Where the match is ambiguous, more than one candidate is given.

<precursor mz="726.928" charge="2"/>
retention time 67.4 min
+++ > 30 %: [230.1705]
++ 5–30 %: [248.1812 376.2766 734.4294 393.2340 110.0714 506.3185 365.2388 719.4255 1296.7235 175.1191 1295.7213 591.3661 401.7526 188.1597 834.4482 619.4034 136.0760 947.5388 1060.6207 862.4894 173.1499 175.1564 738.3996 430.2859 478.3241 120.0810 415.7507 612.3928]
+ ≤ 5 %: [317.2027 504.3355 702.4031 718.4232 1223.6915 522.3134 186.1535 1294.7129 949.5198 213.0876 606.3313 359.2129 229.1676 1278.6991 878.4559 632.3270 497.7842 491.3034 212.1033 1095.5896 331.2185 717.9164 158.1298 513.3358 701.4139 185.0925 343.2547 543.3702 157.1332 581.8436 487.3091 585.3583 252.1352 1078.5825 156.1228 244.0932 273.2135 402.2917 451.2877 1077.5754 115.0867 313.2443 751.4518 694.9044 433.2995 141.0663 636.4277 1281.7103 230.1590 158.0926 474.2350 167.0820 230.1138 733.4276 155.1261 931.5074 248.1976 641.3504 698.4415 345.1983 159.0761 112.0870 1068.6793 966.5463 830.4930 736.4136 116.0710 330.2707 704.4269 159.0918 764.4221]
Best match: [+229.1629]-YLLDQSQK[+229.1629] (confidence 0.99)
PTMs: a TMT 6/10/11-plex tag on the N-terminus and a TMT 6/10/11-plex tag on K8 | Bond coverage: 7 of 7 | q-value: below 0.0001 | Organism: Homo sapiens | Neutral mass: 1451.841 Da | Residues whose order the peaks leave open: none
Fragment annotation: 230.1705 tag ion, 376.2766 y1, 734.4294 b4, 393.2340 b1, 506.3185 b2, 365.2388 a1, 719.4255 y4, 591.3661 y3, 834.4482 y5, 619.4034 b3, 136.0760 imm Y, 947.5388 y6, 1060.6207 y7, 862.4894 b5, 478.3241 a2, 504.3355 y2, 702.4031 y4-NH3, 718.4232 precursor-H2O++ iso1, 949.5198 b6, 717.9164 precursor-H2O++, 701.4139 y4-H2O, 487.3091 y2-NH3, 1078.5825 b7 iso1, 1077.5754 b7, 931.5074 b6-H2O

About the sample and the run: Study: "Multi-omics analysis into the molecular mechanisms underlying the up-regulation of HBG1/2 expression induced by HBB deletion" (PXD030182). In terms of species, the sample is from Homo sapiens. Sample conditions: strain: HUDEP2; material: cells; mixed conditions: wild type and HBB knockout. The peptides come from proteins digested with trypsin. Instrument used: LTQ Orbitrap. Fragmentation used: HCD.